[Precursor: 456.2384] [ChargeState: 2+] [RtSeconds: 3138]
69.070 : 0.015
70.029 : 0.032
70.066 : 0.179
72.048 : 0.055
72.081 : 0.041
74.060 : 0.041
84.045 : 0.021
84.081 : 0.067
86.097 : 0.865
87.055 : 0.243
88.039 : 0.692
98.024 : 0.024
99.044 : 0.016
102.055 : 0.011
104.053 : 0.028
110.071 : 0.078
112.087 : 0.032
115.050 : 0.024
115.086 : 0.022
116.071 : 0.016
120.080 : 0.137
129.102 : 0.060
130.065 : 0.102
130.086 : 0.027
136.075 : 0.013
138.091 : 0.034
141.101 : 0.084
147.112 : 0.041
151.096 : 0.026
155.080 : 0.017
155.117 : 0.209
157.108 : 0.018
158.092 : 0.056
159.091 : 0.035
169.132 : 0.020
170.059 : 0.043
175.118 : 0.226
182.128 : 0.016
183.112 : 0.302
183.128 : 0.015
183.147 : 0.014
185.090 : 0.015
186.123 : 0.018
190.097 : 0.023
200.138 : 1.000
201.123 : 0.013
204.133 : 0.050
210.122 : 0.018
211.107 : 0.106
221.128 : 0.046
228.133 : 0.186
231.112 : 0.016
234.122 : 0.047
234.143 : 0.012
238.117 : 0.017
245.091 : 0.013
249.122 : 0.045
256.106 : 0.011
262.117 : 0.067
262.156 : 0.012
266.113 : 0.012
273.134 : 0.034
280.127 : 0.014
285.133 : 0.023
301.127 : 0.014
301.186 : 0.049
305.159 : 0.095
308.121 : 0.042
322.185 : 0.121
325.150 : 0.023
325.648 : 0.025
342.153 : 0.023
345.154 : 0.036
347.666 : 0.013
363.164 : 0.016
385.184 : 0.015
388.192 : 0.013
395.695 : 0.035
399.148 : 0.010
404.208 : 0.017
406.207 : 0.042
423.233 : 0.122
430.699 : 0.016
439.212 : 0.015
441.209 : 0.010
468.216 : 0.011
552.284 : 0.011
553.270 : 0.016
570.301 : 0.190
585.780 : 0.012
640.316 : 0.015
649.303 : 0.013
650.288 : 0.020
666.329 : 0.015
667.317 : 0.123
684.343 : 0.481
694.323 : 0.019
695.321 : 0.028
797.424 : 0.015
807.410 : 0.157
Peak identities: 175.118 is y1 +R, 322.185 is y2 +F, 423.233 is y3 +T, 570.301 is y4 +F, 684.343 is y5 +N, 797.424 is y6 +L, 228.133 is b2 +NL, 157.108 is y1-H2O, 158.092 is y1-NH3, 305.159 is y2-NH3, 406.207 is y3-NH3, 553.270 is y4-NH3, 666.329 is y5-H2O, 667.317 is y5-NH3, 210.122 is b2-H2O, 211.107 is b2-NH3, 325.150 is b3-NH3, 87.055 is a1, 200.138 is a2, 221.128 is internal-FT-CO, 231.112 is internal-FT-H2O, 234.122 is internal-NF-CO, 249.122 is internal-FT, 262.117 is internal-NF, 345.154 is internal-NFT-H2O, 363.164 is internal-NFT, 74.060 is imm T, 86.097 is imm L/I, 112.087 is imm R-NH3, 120.080 is imm F
Ranking: {"NLNFTFR": "confident, 99%"}
Mods: none
Monoisotopic mass: 910.4661 Da
Mass error: -4.2 ppm
Bonds covered: 6 of 6
Protein match: Tll0287-like domain-containing protein (NITMOv2_1038, A0A0K2G9E0)
Organism: Nitrospira moscoviensis
Neutral mass: 910.462 Da

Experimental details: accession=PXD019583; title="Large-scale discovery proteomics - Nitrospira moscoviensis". The origin of the sample is Nitrospira moscoviensis. Sample conditions: run type: fraction series; strain: M-1; genome: NZ_CP011801.1; material: cells; medium: NOB mineral salts medium with nitrite; setting: membrane bioreactor, steady state; extract: soluble protein fraction, high pH reversed-phase fractionated; fraction: high pH fraction 6. The sample was digested using trypsin. The peptides were measured on Q Exactive.